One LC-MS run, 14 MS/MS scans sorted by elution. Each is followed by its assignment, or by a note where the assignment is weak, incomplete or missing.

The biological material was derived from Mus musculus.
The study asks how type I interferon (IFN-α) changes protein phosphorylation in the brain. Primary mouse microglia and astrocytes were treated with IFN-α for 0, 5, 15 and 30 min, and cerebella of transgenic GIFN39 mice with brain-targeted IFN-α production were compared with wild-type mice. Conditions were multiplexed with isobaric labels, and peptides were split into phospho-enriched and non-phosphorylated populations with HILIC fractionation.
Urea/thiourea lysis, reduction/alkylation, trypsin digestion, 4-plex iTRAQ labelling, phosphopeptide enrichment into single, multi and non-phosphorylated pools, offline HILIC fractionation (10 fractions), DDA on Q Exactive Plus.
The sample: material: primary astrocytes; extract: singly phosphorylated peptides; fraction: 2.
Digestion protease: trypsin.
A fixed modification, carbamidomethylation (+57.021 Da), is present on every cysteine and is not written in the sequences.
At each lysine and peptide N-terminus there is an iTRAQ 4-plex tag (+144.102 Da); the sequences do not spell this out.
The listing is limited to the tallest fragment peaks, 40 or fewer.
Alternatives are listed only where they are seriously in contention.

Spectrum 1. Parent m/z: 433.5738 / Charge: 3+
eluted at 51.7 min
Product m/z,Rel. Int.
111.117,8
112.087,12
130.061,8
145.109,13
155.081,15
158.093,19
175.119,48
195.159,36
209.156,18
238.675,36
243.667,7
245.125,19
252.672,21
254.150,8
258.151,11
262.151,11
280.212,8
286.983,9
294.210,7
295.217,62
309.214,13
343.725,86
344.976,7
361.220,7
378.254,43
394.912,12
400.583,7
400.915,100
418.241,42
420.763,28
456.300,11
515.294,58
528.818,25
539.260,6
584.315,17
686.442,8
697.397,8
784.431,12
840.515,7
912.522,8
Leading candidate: KSLS(+79.97)PGVSR (99%)
Mods: phosphorylation on S4
Matched intensity: 65%
Protein: Apoptotic chromatin condensation inducer in the nucleus (Acin1, Q9JIX8)
Species: Mus musculus
Order taken from the database: none
Assignments: 175.119 (y(1)), 262.151 (y(2)), 361.220 (y(3)), 418.241 (y(4)), 515.294 (y(5)), 258.151 (y(5)²⁺), 209.156 (b(1)²⁺), 252.672 (b(2)²⁺), 309.214 (b(3)²⁺), 158.093 (y(1)-NH3), 245.125 (y(2)-NH3), 584.315 (y(6)-H3PO4), 697.397 (y(7)-H3PO4), 243.667 (b(2)-H2O²⁺), 686.442 (b(4)-H3PO4), 343.725 (b(4)-H3PO4²⁺), 840.515 (b(6)-H3PO4), 420.763 (b(6)-H3PO4²⁺), 400.915 (precursor-H3PO4³⁺), 155.081 (int. PG), 254.150 (int. PGV), 112.087 (R-NH3 immonium), 145.109 (cleaved tag)

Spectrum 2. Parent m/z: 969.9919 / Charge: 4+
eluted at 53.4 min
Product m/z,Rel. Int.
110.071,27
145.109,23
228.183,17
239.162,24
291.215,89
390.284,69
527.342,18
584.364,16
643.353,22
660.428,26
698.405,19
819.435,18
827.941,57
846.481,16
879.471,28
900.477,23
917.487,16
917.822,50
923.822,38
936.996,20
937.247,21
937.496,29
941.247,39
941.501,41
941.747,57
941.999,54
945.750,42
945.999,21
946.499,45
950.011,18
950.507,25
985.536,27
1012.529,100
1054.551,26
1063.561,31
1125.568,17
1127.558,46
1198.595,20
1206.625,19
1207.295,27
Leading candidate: TAAKGEATAERPGEAAVASS(+79.97)PSKANGQENGHVK (75%); alternatively TAAKGEATAERPGEAAVAS(+79.97)SPSKANGQENGHVK (10%)
Protein: Myristoylated alanine-rich C-kinase substrate (Marcks, P26645)
Species: Mus musculus
Assignments, taking the likeliest candidate: 291.215 (y(1)), 390.284 (y(2)), 527.342 (y(3)), 584.364 (y(4)), 698.405 (y(5)), 1012.529 (y(8)), 660.428 (b(4)), 900.477 (b(16)²⁺), 950.011 (b(17)²⁺), 985.536 (b(18)²⁺), 937.496 (y(7)-H2O), 941.501 (b(17)-NH3²⁺), 1063.561 (b(20)-H3PO4²⁺), 110.071 (H immonium), 145.109 (cleaved tag), 941.999 (b(17)-NH3²⁺+i), 950.507 (b(17)²⁺+i)

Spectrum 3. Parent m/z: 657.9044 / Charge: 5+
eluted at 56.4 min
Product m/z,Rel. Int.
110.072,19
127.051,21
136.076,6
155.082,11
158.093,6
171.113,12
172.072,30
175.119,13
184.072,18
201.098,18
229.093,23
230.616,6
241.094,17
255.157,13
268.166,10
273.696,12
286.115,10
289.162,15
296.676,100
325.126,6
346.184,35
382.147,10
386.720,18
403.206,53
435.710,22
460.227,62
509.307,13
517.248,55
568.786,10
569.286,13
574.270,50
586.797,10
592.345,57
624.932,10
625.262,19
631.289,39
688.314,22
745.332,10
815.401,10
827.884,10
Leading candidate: RAHT(+79.97)PTPGIYMGRPTHSGGGGGGGGGGGGGGGGGGR (85%)
Mods: phosphorylation on T4
Matched intensity: 78%
Protein: Transformer-2 protein homolog alpha (Tra2a, E9QP00)
Species: Mus musculus
Order taken from the database: R1-H3, T4-G25
Assignments: 175.119 (y(1)), 289.162 (y(3)), 346.184 (y(4)), 403.206 (y(5)), 460.227 (y(6)), 230.616 (y(6)²⁺), 517.248 (y(7)), 574.270 (y(8)), 631.289 (y(9)), 688.314 (y(10)), 745.332 (y(11)), 509.307 (b(3)), 255.157 (b(3)²⁺), 158.093 (y(1)-NH3), 592.345 (b(4)-H3PO4), 296.676 (b(4)-H3PO4²⁺), 435.710 (b(6)-H2O²⁺), 569.286 (b(9)-H2O²⁺), 155.082 (int. PG), 171.113 (int. GI), 172.072 (int. GGG), 229.093 (int. GGGG), 268.166 (int. PGI), 110.072 (H immonium), 136.076 (Y immonium)

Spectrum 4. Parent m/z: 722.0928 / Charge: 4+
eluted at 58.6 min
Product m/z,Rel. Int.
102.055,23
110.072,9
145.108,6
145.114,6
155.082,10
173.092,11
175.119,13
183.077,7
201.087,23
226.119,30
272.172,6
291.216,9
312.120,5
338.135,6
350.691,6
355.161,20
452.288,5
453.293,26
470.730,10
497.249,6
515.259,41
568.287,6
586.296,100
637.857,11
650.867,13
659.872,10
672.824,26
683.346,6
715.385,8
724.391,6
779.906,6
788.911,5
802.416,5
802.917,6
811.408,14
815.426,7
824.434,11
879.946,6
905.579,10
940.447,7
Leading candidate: GPSEAPQEAEAEEGATS(+79.97)DGEKKR (55%); alternatively GPSEAPQEAEAEEGAT(+79.97)SDGEKKR (40%)
Protein: A-kinase anchor protein 12 (Akap12, Q9WTQ5)
Species: Mus musculus
Assignments, taking the likeliest candidate: 175.119 (y(1)), 905.579 (y(5)), 453.293 (y(5)²⁺), 515.259 (b(4)), 586.296 (b(5)), 683.346 (b(6)), 811.408 (b(7)), 940.447 (b(8)), 659.872 (y(10)-H3PO4²⁺), 724.391 (y(11)-H3PO4²⁺), 788.911 (y(12)-H3PO4²⁺), 824.434 (y(13)-H3PO4²⁺), 497.249 (b(4)-H2O), 568.287 (b(5)-H2O), 155.082 (int. AT-H2O), 173.092 (int. AT), 183.077 (int. EA-H2O), 201.087 (int. EA), 226.119 (int. PQ), 355.161 (int. PQE), 102.055 (E immonium), 145.108 (cleaved tag)

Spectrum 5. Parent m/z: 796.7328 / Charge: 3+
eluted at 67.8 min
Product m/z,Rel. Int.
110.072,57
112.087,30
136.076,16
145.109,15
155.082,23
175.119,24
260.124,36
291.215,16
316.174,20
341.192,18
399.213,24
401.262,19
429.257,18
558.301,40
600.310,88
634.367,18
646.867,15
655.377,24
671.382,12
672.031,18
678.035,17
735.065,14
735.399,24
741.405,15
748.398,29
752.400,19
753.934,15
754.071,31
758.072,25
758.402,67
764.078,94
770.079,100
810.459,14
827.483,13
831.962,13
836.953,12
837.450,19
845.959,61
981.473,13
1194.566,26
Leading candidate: GNLELRPGATRPGASS(+79.97)PSRPGS (90%)
Mods: phosphorylation on S16
Matched intensity: 48%
Protein: CDK5 regulatory subunit-associated protein 2 (Cdk5rap2, Q8K389)
Species: Mus musculus
Order taken from the database: G1-N2, P7-R11, P12-S16, P17-R19, P20-S22
Assignments: 260.124 (y(3)), 600.310 (y(6)), 316.174 (b(2)), 429.257 (b(3)), 558.301 (b(4)), 671.382 (b(5)), 827.483 (b(6)), 655.377 (b(11)²⁺), 981.473 (y(11)-H3PO4), 810.459 (b(6)-NH3), 646.867 (b(11)-NH3²⁺), 845.959 (b(16)-H3PO4²⁺), 401.262 (a(3)), 764.078 (precursor-H3PO4³⁺), 155.082 (int. PG), 341.192 (int. PSR), 112.087 (R-NH3 immonium), 145.109 (cleaved tag)

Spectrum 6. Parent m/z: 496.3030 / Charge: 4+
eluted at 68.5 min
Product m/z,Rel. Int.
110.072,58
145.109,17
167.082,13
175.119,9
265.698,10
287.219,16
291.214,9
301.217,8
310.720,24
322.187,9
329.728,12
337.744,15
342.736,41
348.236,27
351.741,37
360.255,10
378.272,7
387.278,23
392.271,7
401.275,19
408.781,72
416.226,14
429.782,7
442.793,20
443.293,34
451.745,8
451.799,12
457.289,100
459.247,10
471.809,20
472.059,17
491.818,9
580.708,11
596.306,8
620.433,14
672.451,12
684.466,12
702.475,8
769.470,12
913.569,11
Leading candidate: LKATVTPS(+79.97)PVKGK (95%)
Mods: phosphorylation on S8
Matched intensity: 49%
Protein: Nuclear ubiquitous casein and cyclin-dependent kinase substrate 1 (Nucks1, Q80XU3)
Species: Mus musculus
Order taken from the database: L1-K2, P7-S8
Assignments: 291.214 (y(1)), 348.236 (y(2)), 620.433 (y(3)), 310.720 (y(3)²⁺), 360.255 (y(4)²⁺), 408.781 (y(5)²⁺), 265.698 (b(2)²⁺), 301.217 (b(3)²⁺), 702.475 (b(4)), 351.741 (b(4)²⁺), 401.275 (b(5)²⁺), 451.799 (b(6)²⁺), 684.466 (b(4)-H2O), 342.736 (b(4)-H2O²⁺), 392.271 (b(5)-H2O²⁺), 442.793 (b(6)-H2O²⁺), 471.809 (precursor-H3PO4⁴⁺), 145.109 (cleaved tag), 472.059 (precursor-H3PO4⁴⁺+i)

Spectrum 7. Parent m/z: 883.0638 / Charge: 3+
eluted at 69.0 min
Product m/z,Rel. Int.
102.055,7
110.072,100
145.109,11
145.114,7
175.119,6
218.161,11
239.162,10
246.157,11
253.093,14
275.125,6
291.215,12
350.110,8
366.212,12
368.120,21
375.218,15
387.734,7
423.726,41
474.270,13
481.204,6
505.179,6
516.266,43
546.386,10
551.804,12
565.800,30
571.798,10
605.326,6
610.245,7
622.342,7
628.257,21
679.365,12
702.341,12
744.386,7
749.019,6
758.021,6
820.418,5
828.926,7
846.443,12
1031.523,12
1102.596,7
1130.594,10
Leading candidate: TVETRDGQVINETS(+79.97)QHHDDLE (65%); alternatively TVETRDGQVINET(+79.97)SQHHDDLE (30%)
Protein: Vimentin (Vim, P20152)
Species: Mus musculus
Assignments, taking the likeliest candidate: 628.257 (y(5)), 246.157 (b(1)), 474.270 (b(3)), 366.212 (b(5)²⁺), 846.443 (b(6)), 423.726 (b(6)²⁺), 1031.523 (b(8)), 516.266 (b(8)²⁺), 1130.594 (b(9)), 565.800 (b(9)²⁺), 622.342 (b(10)²⁺), 679.365 (b(11)²⁺), 610.245 (y(5)-H2O), 828.926 (b(14)-H3PO4²⁺), 218.161 (a(1)), 1102.596 (a(9)), 253.093 (int. HD), 275.125 (int. HH), 368.120 (int. HDD), 481.204 (int. HDDL), 505.179 (int. HHDD), 102.055 (E immonium), 110.072 (H immonium), 145.109 (cleaved tag)

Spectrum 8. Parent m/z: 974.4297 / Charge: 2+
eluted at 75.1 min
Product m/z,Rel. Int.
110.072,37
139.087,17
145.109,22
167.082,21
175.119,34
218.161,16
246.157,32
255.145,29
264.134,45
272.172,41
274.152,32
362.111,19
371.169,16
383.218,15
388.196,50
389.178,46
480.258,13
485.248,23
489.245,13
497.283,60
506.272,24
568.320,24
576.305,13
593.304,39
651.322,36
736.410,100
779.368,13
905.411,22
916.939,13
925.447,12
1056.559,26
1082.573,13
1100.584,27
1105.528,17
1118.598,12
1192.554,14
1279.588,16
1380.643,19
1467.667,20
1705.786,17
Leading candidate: THSTSSSIGS(+79.97)GESPFSR (95%)
Mods: phosphorylation on S10
Matched intensity: 35%
Protein: Protein NDRG3 (Ndrg3, Q9QYF9)
Species: Mus musculus
Order taken from the database: S3-S10, G11-E12, P14-S16
Assignments: 175.119 (y(1)), 506.272 (y(4)), 593.304 (y(5)), 779.368 (y(7)), 246.157 (b(1)), 383.218 (b(2)), 489.245 (y(4)-NH3), 905.411 (y(9)-H3PO4), 1105.528 (y(11)-H3PO4), 1192.554 (y(12)-H3PO4), 1279.588 (y(13)-H3PO4), 1380.643 (y(14)-H3PO4), 1467.667 (y(15)-H3PO4), 218.161 (a(1)), 925.447 (precursor-H3PO4²⁺), 110.072 (H immonium), 145.109 (cleaved tag)

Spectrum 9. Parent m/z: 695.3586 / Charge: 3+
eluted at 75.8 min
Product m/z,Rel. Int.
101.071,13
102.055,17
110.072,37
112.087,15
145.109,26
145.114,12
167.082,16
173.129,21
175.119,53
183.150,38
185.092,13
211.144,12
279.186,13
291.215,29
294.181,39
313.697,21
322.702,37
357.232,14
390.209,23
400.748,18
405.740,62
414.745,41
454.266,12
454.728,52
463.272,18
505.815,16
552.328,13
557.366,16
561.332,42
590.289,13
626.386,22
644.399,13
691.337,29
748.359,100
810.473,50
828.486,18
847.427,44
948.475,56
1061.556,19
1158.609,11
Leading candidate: KAS(+79.97)SPSPLTVGTAESQR (85%); alternatively KASS(+79.97)PSPLTVGTAESQR (15%)
Mods: phosphorylation on S3
Matched intensity: 63%
Protein: mRNA-decapping enzyme 1A (Dcp1a, Q91YD3)
Species: Mus musculus
Order taken from the database: K1-S6, A13-E14, S15-Q16
Assignments, taking the likeliest candidate: 175.119 (y(1)), 390.209 (y(3)), 590.289 (y(5)), 691.337 (y(6)), 748.359 (y(7)), 847.427 (y(8)), 948.475 (y(9)), 1061.556 (y(10)), 1158.609 (y(11)), 557.366 (b(3)-H3PO4), 279.186 (b(3)-H3PO4²⁺), 644.399 (b(4)-H3PO4), 322.702 (b(4)-H3PO4²⁺), 828.486 (b(6)-H3PO4), 414.745 (b(6)-H3PO4²⁺), 454.728 (b(6)-H2O²⁺), 463.272 (b(7)-H3PO4²⁺), 167.082 (int. SP-H2O), 183.150 (int. PL-CO), 185.092 (int. SP), 211.144 (int. PL), 101.071 (Q immonium), 102.055 (E immonium), 112.087 (R-NH3 immonium), 145.109 (cleaved tag)

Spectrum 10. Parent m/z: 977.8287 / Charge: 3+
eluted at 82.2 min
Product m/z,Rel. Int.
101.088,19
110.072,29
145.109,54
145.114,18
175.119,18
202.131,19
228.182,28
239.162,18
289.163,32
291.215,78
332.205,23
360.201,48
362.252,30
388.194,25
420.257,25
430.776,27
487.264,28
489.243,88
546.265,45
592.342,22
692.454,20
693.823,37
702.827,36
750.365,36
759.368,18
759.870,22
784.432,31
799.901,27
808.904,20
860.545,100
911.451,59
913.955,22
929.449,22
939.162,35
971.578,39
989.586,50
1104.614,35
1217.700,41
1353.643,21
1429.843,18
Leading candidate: GSAEGSS(+79.97)DEEGKLVIDEPAKEK (55%); alternatively GSAEGS(+79.97)SDEEGKLVIDEPAKEK (40%)
Protein: Hepatoma-derived growth factor (Hdgf, P51859)
Species: Mus musculus
Assignments, taking the likeliest candidate: 291.215 (y(1)), 420.257 (y(2)), 692.454 (y(3)), 860.545 (y(5)), 430.776 (y(5)²⁺), 989.586 (y(6)), 1104.614 (y(7)), 1217.700 (y(8)), 1429.843 (y(10)), 202.131 (b(1)), 289.163 (b(2)), 360.201 (b(3)), 489.243 (b(4)), 546.265 (b(5)), 971.578 (y(6)-H2O), 702.827 (b(12)-H3PO4²⁺), 759.368 (b(13)-H3PO4²⁺), 808.904 (b(14)-H3PO4²⁺), 332.205 (a(3)), 145.109 (cleaved tag), 759.870 (b(13)-H3PO4²⁺+i)

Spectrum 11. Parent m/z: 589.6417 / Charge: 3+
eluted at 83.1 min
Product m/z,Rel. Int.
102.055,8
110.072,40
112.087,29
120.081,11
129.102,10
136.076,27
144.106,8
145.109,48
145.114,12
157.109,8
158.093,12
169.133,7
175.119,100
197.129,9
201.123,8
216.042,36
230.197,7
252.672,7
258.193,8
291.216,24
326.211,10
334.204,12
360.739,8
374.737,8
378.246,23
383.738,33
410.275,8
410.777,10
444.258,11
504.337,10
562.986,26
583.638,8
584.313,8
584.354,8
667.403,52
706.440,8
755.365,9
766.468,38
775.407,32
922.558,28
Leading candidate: IGEGT(+79.97)YGVVYKGR (75%); alternatively IGEGTY(+79.97)GVVYKGR (25%)
Protein: Cyclin-dependent kinase 1 (Cdk1, P11440)
Species: Mus musculus
Assignments, taking the likeliest candidate: 175.119 (y(1)), 504.337 (y(3)), 252.672 (y(3)²⁺), 667.403 (y(4)), 334.204 (y(4)²⁺), 766.468 (y(5)), 383.738 (y(5)²⁺), 922.558 (y(7)), 755.365 (y(12)²⁺), 258.193 (b(1)), 444.258 (b(3)), 157.109 (y(1)-H2O), 158.093 (y(1)-NH3), 584.313 (b(5)-H3PO4), 230.197 (a(1)), 583.638 (precursor-H2O³⁺), 102.055 (E immonium), 112.087 (R-NH3 immonium), 136.076 (Y immonium), 145.109 (cleaved tag)

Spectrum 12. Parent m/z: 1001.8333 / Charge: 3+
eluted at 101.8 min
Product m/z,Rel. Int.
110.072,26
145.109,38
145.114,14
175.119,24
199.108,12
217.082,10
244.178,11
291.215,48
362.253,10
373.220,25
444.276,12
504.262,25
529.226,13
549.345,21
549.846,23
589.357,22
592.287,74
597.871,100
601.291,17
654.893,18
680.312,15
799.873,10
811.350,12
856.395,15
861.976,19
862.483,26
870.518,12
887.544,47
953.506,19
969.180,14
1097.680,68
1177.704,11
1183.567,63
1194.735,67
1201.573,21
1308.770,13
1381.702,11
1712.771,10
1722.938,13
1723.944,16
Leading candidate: VEMPRQNS(+79.97)DPTSENPPLPTRIEK (85%)
Mods: phosphorylation on S8
Matched intensity: 82%
Protein: Traf2 and NCK-interacting protein kinase (Tnik, P83510)
Species: Mus musculus
Order taken from the database: P4-D9, P10-E13, P16-L17, P18-E22
Assignments: 291.215 (y(1)), 887.544 (y(6)), 444.276 (y(6)²⁺), 1097.680 (y(8)), 549.345 (y(8)²⁺), 1194.735 (y(9)), 597.871 (y(9)²⁺), 1308.770 (y(10)), 654.893 (y(10)²⁺), 1722.938 (y(14)), 861.976 (y(14)²⁺), 244.178 (b(1)), 373.220 (b(2)), 504.262 (b(3)), 870.518 (y(6)-NH3), 1177.704 (y(9)-NH3), 589.357 (y(9)-NH3²⁺), 1183.567 (b(9)-H3PO4), 592.287 (b(9)-H3PO4²⁺), 856.395 (b(14)-H3PO4²⁺), 969.180 (precursor-H3PO4³⁺), 199.108 (int. PT), 217.082 (int. SE), 529.226 (int. PTSEN), 145.109 (cleaved tag), 549.846 (y(8)²⁺+i), 862.483 (y(14)²⁺+i), 1723.944 (y(14)+i)

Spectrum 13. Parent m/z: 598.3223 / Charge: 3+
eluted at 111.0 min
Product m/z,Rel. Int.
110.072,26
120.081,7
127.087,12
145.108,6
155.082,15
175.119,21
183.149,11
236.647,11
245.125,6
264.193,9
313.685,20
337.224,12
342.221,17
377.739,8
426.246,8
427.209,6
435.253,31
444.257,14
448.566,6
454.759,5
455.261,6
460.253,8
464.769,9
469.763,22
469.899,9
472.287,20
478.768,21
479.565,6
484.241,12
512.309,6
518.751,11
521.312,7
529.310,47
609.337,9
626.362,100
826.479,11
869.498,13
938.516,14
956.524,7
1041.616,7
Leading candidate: LLRSS(+79.97)ADSLPGPISR (65%); alternatively LLRS(+79.97)SADSLPGPISR (35%)
Protein: Nuclear receptor coactivator 5 (Ncoa5, Q91W39)
Species: Mus musculus
Assignments, taking the likeliest candidate: 175.119 (y(1)), 472.287 (y(4)), 236.647 (y(4)²⁺), 529.310 (y(5)), 626.362 (y(6)), 313.685 (y(6)²⁺), 826.479 (y(8)), 264.193 (b(3)²⁺), 484.241 (b(7)²⁺), 245.125 (y(2)-NH3), 455.261 (y(4)-NH3), 609.337 (y(6)-NH3), 342.221 (b(5)-H3PO4²⁺), 377.739 (b(6)-H3PO4²⁺), 869.498 (b(7)-H3PO4), 435.253 (b(7)-H3PO4²⁺), 956.524 (b(8)-H3PO4), 478.768 (b(8)-H3PO4²⁺), 518.751 (b(8)-H2O²⁺), 127.087 (int. PG-CO), 155.082 (int. PG), 145.108 (cleaved tag)

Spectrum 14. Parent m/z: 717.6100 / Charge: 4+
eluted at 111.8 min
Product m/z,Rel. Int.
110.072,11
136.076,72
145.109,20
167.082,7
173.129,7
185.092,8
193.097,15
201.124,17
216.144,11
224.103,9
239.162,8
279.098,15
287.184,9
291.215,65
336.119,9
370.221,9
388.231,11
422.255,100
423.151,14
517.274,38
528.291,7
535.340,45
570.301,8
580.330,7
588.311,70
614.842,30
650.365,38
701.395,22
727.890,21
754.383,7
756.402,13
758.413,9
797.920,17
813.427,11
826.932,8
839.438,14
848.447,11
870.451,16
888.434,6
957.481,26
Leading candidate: AATEALGEKS(+79.97)PEGTTVSGYDIMK (99%)
Mods: phosphorylation on S10
Matched intensity: 85%
Protein: Myosin phosphatase Rho-interacting protein (Mprip, P97434)
Species: Mus musculus
Order taken from the database: E8-K9, S10-V16
Assignments: 291.215 (y(1)), 422.255 (y(2)), 535.340 (y(3)), 650.365 (y(4)), 813.427 (y(5)), 870.451 (y(6)), 957.481 (y(7)), 216.144 (b(1)), 287.184 (b(2)), 388.231 (b(3)), 517.274 (b(4)), 588.311 (b(5)), 701.395 (b(6)), 758.413 (b(7)), 580.330 (b(9)²⁺), 370.221 (b(3)-H2O), 570.301 (b(5)-H2O), 614.842 (b(10)-H3PO4²⁺), 727.890 (b(12)-H3PO4²⁺), 756.402 (b(13)-H3PO4²⁺), 173.129 (int. TV-CO), 201.124 (int. TV), 279.098 (int. YD), 336.119 (int. GYD), 423.151 (int. SGYD), 136.076 (Y immonium), 145.109 (cleaved tag)